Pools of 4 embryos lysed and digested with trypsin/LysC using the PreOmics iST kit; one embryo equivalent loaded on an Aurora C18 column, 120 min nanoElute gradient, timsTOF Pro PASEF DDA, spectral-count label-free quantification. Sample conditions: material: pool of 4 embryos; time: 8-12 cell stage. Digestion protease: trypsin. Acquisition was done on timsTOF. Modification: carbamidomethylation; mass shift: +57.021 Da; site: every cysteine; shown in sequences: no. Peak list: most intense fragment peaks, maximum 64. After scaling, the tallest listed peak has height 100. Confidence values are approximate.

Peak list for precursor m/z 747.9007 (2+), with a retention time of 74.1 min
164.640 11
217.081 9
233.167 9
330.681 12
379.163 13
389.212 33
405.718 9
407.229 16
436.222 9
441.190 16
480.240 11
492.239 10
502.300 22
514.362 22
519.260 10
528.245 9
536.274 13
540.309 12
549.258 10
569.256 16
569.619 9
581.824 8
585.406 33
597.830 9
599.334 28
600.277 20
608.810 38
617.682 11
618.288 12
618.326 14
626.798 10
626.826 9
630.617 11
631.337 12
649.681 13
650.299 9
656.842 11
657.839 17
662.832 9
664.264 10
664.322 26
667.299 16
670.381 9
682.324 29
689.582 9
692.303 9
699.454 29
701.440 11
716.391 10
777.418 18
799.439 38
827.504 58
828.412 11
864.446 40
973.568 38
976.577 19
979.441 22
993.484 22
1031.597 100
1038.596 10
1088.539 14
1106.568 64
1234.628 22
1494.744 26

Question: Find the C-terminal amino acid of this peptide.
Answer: Lysine (K).

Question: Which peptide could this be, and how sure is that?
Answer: FLQLESLQELM(ox)K
Posterior probability: 90%

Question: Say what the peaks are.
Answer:
| m/z | ion |
|---|---|
| 407.23 | y3 |
| 536.27 | y4 |
| 664.32 | y5 |
| 777.42 | y6 |
| 864.45 | y7 |
| 993.48 | y8 |
| 1106.57 | y9 |
| 1234.63 | y10 |
| 389.21 | b3 |
| 502.30 | b4 |
| 631.34 | b5 |
| 1088.54 | b9 |
| 608.81 | y10-H2O++ |
| 233.17 | a2 |